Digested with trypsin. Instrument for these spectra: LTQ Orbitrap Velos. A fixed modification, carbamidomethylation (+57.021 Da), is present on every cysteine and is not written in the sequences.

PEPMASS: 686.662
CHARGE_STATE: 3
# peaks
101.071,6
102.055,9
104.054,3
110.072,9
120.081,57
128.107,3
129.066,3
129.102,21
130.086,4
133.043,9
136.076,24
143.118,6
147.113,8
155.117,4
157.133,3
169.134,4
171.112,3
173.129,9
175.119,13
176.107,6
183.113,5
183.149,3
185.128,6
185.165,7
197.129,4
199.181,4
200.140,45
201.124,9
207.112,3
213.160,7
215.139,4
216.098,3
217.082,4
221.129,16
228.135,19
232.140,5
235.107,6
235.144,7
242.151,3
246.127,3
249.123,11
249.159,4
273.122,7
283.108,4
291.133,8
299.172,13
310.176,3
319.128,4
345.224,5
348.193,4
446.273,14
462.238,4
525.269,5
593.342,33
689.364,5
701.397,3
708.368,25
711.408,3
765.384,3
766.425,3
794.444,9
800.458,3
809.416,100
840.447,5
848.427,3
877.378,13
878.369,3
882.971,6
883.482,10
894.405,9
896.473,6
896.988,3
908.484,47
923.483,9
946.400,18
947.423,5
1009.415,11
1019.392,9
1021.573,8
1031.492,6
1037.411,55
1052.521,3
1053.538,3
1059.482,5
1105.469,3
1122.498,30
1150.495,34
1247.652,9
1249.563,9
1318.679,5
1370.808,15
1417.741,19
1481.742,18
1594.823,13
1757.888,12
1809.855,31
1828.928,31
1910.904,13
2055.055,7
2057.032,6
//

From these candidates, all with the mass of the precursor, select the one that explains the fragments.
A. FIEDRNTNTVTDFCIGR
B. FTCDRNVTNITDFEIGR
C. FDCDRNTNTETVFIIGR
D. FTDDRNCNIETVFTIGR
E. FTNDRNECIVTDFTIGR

E
Matched ions (b and y): 4 for A, 6 for B, 4 for C, 8 for D and 16 for E.

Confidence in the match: confident
Ions assigned: 102.06 (imm E), 120.08 (imm F), 133.04 (imm C(cam)), 143.12 (int. IG-28), 171.11 (int. IG), 173.13 (int. VT-28), 175.12 (y1), 183.11 (int. VT-18), 185.17 (int. IV-28), 197.13 (int. TI-18), 201.12 (int. VT), 213.16 (int. IV), 215.14 (int. TI), 216.10 (int. TN), 217.08 (int. TD), 221.13 (a2), 232.14 (y2), 249.12 (b2), 345.22 (y3), 446.27 (y4), 593.34 (y5), 708.37 (y6), 809.42 (y7), 877.38 (b7), 908.48 (y8), 1009.42 (a8), 1019.39 (b8-18), 1021.57 (y9), 1037.41 (b8), 1122.50 (a9), 1150.50 (b9), 1249.56 (b10), 1809.86 (y15), 1910.90 (y16)